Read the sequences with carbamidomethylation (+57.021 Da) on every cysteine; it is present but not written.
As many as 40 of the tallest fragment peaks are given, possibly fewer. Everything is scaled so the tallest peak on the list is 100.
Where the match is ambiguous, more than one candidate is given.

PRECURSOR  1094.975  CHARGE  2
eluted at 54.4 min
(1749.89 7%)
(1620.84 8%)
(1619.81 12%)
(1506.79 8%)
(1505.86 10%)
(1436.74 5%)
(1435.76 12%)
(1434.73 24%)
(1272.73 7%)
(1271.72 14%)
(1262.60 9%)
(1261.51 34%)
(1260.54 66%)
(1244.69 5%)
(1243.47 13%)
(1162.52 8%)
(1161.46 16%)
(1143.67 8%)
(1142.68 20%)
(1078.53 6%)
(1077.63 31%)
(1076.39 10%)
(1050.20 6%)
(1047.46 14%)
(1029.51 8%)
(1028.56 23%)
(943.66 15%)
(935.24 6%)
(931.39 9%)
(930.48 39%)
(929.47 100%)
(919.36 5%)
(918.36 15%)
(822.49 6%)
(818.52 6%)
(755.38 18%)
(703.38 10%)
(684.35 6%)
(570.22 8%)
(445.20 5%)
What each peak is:
y4: 445.20
b5: 570.22
b6: 684.35
y6: 703.38
b7: 755.38
b8: 918.36
b8 isotope: 919.36
y8: 929.47
y8 isotope: 930.48
y16++: 943.66
y9: 1028.56
y9 isotope: 1029.51
b9: 1047.46
y10: 1142.68
y10 isotope: 1143.67
b10: 1161.46
b10 isotope: 1162.52
b11-NH3: 1243.47
b11: 1260.54
b11 isotope: 1261.51
y11: 1271.72
y11 isotope: 1272.73
y12: 1434.73
y12 isotope: 1435.76
y13: 1505.86
y13 isotope: 1506.79
y14: 1619.81
y14 isotope: 1620.84
Putative peptide: SSEHENAYENVPEEEGNVR
Estimated confidence: 99%
PTMs: none; Calculated mass: 2187.9305 Da; Bonds covered: 10 of 18; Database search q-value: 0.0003; Source protein: PDZK1-interacting protein 1 (PDZK1IP1, A0A8P0SYE2); Taxon: Canis lupus; Measured neutral mass: 2187.935 Da

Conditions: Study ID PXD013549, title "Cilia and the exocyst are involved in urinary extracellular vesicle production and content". Organism(s): Canis lupus familiaris. The study asks how the exocyst subunit Exoc5, needed for ciliogenesis, affects the number and protein content of extracellular vesicles released by kidney tubule (MDCK) cells. Vesicles from control, Exoc5 knockdown and EXOC5 overexpressing MDCK cells, each in triplicate, were analysed by shotgun proteomics. Sample details: strain: MDCK; material: extracellular vesicles from conditioned medium; medium: MEM with 5% exosome-depleted FBS; extract: ultracentrifugation pellet, tryptic digest. The digest was prepared with trypsin. Instrument of acquisition: LTQ Orbitrap Elite. The fragment scans are low resolution (about ±0.5 m/z).